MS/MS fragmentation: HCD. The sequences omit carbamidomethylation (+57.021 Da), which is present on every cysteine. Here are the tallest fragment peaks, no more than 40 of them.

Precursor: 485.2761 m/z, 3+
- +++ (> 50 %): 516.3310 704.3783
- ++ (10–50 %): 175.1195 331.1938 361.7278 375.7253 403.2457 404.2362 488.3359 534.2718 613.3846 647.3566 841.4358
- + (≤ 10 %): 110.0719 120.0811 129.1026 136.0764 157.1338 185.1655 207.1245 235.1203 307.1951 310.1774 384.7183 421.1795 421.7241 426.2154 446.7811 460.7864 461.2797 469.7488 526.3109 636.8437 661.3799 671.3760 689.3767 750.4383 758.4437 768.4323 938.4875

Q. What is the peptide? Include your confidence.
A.
1. RVFIPHGLIMDR 0.99

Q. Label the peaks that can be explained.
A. 110.0719 (imm(H)) | 120.0811 (b2-NH3++) | 175.1195 (y1) | 207.1245 (internal PH-CO) | 235.1203 (internal PH) | 307.1951 (b5++) | 375.7253 (b6++) | 403.2457 (b3) | 404.2362 (b7++) | 469.7488 (y8++) | 488.3359 (a4) | 516.3310 (b4) | 534.2718 (y4) | 613.3846 (b5) | 647.3566 (y5) | 704.3783 (y6) | 750.4383 (b6) | 841.4358 (y7) | 938.4875 (y8)

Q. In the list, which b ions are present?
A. b3, b4, b5, b6 and b7.

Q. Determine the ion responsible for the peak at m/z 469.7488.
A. m/z 469.7488 corresponds to y8++, i.e. the last 8 residues (PHGLIMDR), charge 2+.